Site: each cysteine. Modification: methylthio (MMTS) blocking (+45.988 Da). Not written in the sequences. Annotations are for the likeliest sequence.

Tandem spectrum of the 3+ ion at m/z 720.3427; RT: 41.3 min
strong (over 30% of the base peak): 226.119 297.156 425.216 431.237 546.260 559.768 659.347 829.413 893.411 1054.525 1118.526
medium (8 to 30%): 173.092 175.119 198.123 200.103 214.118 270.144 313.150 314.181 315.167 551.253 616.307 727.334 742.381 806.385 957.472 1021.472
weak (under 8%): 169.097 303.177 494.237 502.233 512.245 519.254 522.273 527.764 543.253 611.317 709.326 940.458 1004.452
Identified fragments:
175.119 y1 +R
303.177 y2 +Q
431.237 y3 +Q
546.260 y4 +D
659.347 y5 +L
806.385 y6 +M(+15.99)
893.411 y7 +S
1021.472 y8 +Q
1118.526 y9 +P
559.768 y9++
214.118 b3 +AAA
315.167 b4 +T
611.317 b7 +PQA
742.381 y6-CH4SO
829.413 y7-CH4SO
957.472 y8-CH4SO
1004.452 y8-NH3
502.233 y8-H2O++
1054.525 y9-CH4SO
527.764 y9-CH4SO++
551.253 y9-NH3++
297.156 b4-H2O
522.273 b6-H2O
173.092 AT internal
198.123 PQ-CO internal
200.103 QA internal
226.119 PQ internal
270.144 ATP internal
313.150 SQP internal
425.216 PQAQ internal
512.245 PQAQS internal
Peptide: AAATPQAQSSQPQSM(+15.99)LDQQR 0.99
Elemental formula: C86H143N29O34S | Matched intensity: 91% | Precursor neutral mass: 2158.006 Da | Cleavage: one end was not made by the enzyme

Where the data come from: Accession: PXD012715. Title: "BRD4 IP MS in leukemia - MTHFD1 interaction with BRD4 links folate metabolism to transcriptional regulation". Derived from Homo sapiens. The sample: material: nuclear extract of leukemia cells; extract: BRD4 immunopurification, on-bead digest. Digestion of the proteins employed trypsin. How were the spectra acquired? On Q Exactive, using HCD.